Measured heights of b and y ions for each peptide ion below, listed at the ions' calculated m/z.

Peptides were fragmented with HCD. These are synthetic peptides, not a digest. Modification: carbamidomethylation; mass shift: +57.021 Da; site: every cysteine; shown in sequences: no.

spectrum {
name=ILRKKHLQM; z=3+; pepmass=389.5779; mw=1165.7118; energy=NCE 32
150.058 / 1.00 (y1)
227.175 / 0.12 (b2)
383.277 / 0.17 (b3)
388.766 / 0.96 (b6 2+)
445.308 / 0.54 (b7 2+)
509.338 / 0.22 (b8 2+)
527.321 / 0.25 (y8 2+)
639.466 / 0.34 (b5)
776.525 / 0.27 (b6)
}

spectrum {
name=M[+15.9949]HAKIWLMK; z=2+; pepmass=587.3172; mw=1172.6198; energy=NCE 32
147.113 / 1.00 (y1)
278.153 / 0.59 (y2)
285.102 / 0.36 (b2)
356.139 / 0.19 (b3)
391.237 / 0.18 (y3)
392.202 / 0.05 (b6 2+)
448.744 / 0.10 (b7 2+)
484.234 / 0.10 (b4)
513.799 / 0.26 (y8 2+)
577.317 / 0.21 (y4)
597.318 / 0.10 (b5)
690.401 / 0.13 (y5)
783.397 / 0.19 (b6)
818.496 / 0.21 (y6)
889.533 / 0.52 (y7)
896.481 / 0.20 (b7)
1027.522 / 0.13 (b8)
}

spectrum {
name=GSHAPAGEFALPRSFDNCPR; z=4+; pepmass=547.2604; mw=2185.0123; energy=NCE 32
175.119 / 0.03 (y1)
261.127 / 0.02 (b6 2+)
272.172 / 0.05 (y2)
282.120 / 0.06 (b3)
353.157 / 0.23 (b4)
354.159 / 0.07 (b8 2+)
427.693 / 0.06 (b9 2+)
432.202 / 0.02 (y3)
519.754 / 0.05 (b11 2+)
521.247 / 0.09 (b6)
546.245 / 0.15 (y4)
574.767 / 1.00 (y9 2+)
631.309 / 0.49 (y10 2+)
666.828 / 0.86 (y11 2+)
707.311 / 0.28 (b8)
740.362 / 0.45 (y12 2+)
804.883 / 0.03 (y13 2+)
833.394 / 0.05 (y14 2+)
854.379 / 0.04 (b9)
925.416 / 0.07 (b10)
}

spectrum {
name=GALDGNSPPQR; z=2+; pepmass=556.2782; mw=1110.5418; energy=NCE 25
129.066 / 0.07 (b2)
175.119 / 0.08 (y1)
242.150 / 0.22 (b3)
292.661 / 0.01 (y5 2+)
303.178 / 0.02 (y2)
349.683 / 0.01 (y6 2+)
357.177 / 0.19 (b4)
378.193 / 0.01 (y7 2+)
400.230 / 0.13 (y3)
414.198 / 0.04 (b5)
435.707 / 0.04 (y8 2+)
492.249 / 0.44 (y9 2+)
497.283 / 1.00 (y4)
527.767 / 0.03 (y10 2+)
528.241 / 0.05 (b6)
584.315 / 0.46 (y5)
615.273 / 0.15 (b7)
698.358 / 0.17 (y6)
712.326 / 0.01 (b8)
755.379 / 0.48 (y7)
809.379 / 0.01 (b9)
870.406 / 0.65 (y8)
937.437 / 0.02 (b10)
983.490 / 0.06 (y9)
}

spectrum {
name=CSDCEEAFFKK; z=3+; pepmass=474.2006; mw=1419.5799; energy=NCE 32
147.113 / 0.79 (y1)
211.642 / 0.06 (y3 2+)
248.070 / 0.36 (b2)
275.208 / 0.70 (y2)
285.176 / 0.27 (y4 2+)
320.694 / 0.18 (y5 2+)
363.097 / 0.75 (b3)
422.276 / 0.92 (y3)
449.737 / 0.04 (y7 2+)
523.128 / 0.53 (b4)
529.752 / 0.33 (y8 2+)
569.345 / 1.00 (y4)
587.266 / 0.30 (y9 2+)
630.782 / 0.23 (y10 2+)
640.382 / 0.95 (y5)
652.170 / 0.39 (b5)
769.424 / 0.40 (y6)
781.213 / 0.15 (b6)
852.250 / 0.03 (b7)
898.467 / 0.19 (y7)
1058.498 / 0.09 (y8)
}

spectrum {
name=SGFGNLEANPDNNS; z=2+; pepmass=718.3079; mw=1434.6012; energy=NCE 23
106.050 / 0.02 (y1)
220.093 / 0.15 (y2)
292.129 / 0.06 (b3)
334.136 / 0.06 (y3)
349.151 / 0.04 (b4)
463.194 / 0.09 (b5)
546.215 / 1.00 (y5)
576.278 / 0.20 (b6)
660.258 / 0.26 (y6)
705.320 / 0.14 (b7)
731.295 / 0.11 (y7)
776.357 / 0.17 (b8)
860.338 / 0.07 (y8)
890.400 / 0.47 (b9)
973.422 / 0.04 (y9)
1102.480 / 0.09 (b11)
1216.523 / 0.10 (b12)
}

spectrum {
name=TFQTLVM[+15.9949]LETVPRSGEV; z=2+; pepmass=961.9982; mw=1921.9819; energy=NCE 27
249.123 / 0.07 (b2)
377.182 / 0.11 (b3)
478.230 / 0.11 (b4)
547.283 / 0.04 (y5)
591.314 / 0.10 (b5)
644.336 / 1.00 (y6)
666.845 / 0.01 (y12 2+)
690.382 / 0.10 (b6)
743.405 / 0.14 (y7)
837.417 / 0.05 (b7)
837.940 / 0.04 (y15 2+)
844.452 / 0.22 (y8)
903.459 / 0.01 (b16 2+)
911.474 / 0.01 (y16 2+)
950.502 / 0.05 (b8)
973.495 / 0.25 (y9)
1079.544 / 0.04 (b9)
1086.579 / 0.20 (y10)
1180.592 / 0.01 (b10)
1233.614 / 0.35 (y11)
1279.660 / 0.01 (b11)
1332.683 / 0.30 (y12)
1445.767 / 0.08 (y13)
1546.815 / 0.08 (y14)
1674.873 / 0.01 (y15)
}